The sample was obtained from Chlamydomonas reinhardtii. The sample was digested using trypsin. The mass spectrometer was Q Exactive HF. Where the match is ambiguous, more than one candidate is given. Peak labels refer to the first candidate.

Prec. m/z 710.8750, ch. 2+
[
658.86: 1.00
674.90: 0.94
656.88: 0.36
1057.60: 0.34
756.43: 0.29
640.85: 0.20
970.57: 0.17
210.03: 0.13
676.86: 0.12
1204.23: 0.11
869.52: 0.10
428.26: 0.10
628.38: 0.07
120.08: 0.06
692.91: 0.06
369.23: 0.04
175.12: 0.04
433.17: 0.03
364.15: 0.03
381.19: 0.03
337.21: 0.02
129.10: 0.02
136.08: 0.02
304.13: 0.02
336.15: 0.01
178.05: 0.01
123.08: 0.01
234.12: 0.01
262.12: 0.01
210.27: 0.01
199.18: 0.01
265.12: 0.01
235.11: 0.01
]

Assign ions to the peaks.
y1 +R 175.12, y4 +GPV 428.26, y6 +SL 628.38, y7 +Q 756.43, y8 +L 869.52, y9 +T 970.57, y10 +S 1057.60, b3 +(ac)-SSF 364.15, b4-H2O 433.17, a3 336.15, immonium F 120.08

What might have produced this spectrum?
(ac)-SSFSTLQSLGPVR (firm, 99%)